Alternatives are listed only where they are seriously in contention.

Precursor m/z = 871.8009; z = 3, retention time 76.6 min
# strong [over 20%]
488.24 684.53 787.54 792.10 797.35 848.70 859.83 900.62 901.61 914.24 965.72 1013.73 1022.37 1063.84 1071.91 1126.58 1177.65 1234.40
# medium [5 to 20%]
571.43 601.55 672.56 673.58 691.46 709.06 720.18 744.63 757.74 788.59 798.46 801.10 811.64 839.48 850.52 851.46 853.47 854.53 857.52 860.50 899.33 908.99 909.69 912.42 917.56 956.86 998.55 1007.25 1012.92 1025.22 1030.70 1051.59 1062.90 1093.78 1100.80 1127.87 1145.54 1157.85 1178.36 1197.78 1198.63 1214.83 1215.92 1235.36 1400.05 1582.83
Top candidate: AGDEVVLLDDVATTGGSLIDAIEVLK
Posterior probability: 0.99
Mods: none | Chemical formula: C114H193N27O42 | Calculated mass: 2612.3796 Da | Intensity explained: 78% | Bonds covered: 18 of 25 | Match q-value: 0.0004
Assigned peaks: y4 at 488.24; y5 at 601.55; y6 at 672.56; y7 at 787.54; y8 at 900.62; y9 at 1013.73; y10 at 1100.80; y11 at 1157.85; y12 at 1214.83; y14(2+) at 709.06; y15(2+) at 744.63; y17(2+) at 851.46; y18(2+) at 908.99; y19(2+) at 965.72; y20(2+) at 1022.37; y21(2+) at 1071.91; b6 at 571.43; b7 at 684.53; b8 at 797.35; b9 at 912.42; b11 at 1126.58; b16(2+) at 757.74; b17(2+) at 801.10; b18(2+) at 857.52; b19(2+) at 914.24; b21(2+) at 1007.25; b22(2+) at 1063.84; b24(2+) at 1177.65; b25(2+) at 1234.40; b14-H2O(2+) at 691.46; b15-H2O(2+) at 720.18; b17-H2O at 1582.83; b17-H2O(2+) at 792.10; b18-H2O(2+) at 848.70; b12 or y12-NH3 at 1197.78; y7 M+1 at 788.59; b8 M+1 at 798.46; y8 M+1 at 901.61; y12 M+1 at 1215.92

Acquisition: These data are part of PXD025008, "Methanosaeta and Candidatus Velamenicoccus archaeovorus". Experimental condition: run type: fraction series; organism: Methanosaeta and Candidatus Velamenicoccus archaeovorus (enrichment culture); material: cells; medium: methanogenic medium with limonene as carbon source; fraction: gel slice 10. Digest: trypsin. MS/MS on LTQ Orbitrap Velos, fragmentation by CID. Expect fragment mass errors of up to 0.5 m/z.